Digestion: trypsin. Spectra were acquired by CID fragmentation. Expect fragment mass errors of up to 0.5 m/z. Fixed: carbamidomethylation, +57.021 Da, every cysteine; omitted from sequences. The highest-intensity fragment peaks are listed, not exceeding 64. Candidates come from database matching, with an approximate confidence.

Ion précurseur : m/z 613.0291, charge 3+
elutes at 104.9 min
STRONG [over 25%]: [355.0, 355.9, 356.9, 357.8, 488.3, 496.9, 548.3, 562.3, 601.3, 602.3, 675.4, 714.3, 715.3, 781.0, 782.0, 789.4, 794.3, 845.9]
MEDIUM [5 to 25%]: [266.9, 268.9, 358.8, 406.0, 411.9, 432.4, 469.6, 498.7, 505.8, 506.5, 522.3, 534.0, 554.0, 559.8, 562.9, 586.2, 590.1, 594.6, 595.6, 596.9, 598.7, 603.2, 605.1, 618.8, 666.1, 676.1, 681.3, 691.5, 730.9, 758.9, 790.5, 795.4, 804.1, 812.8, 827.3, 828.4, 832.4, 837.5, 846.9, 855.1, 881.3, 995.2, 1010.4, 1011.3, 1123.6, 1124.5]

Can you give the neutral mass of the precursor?
M = (m/z − 1.00728) × 3 = 1836.065 Da.

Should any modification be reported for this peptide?
None to report.

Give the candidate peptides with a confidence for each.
{"KYLEFISEIIIEVLK": "almost certain"}

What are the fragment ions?
y4 (488.3) | y5 (601.3) | y6 (714.3) | y9^2 (522.3) | y14^2 (855.1) | b4 (534.0) | b5 (681.3) | b6 (794.3) | b7 (881.3) | b8 (1010.4) | b8^2 (505.8) | b9 (1123.6) | b9^2 (562.3) | b10^2 (618.8) | b11^2 (675.4) | b13^2 (789.4) | b7-H2O^2 (432.4) | b8-H2O^2 (496.9) | b14^2 or y14-H2O^2 (845.9) | b6 M+1 (795.4) | b9 M+1 (1124.5)

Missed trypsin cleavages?
Missed cleavage count: 1; located after K1.

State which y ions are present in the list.
y4, y5, y6, y9 and y14.

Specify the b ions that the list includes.
b4, b5, b6, b7, b8, b9, b10, b11 and b13.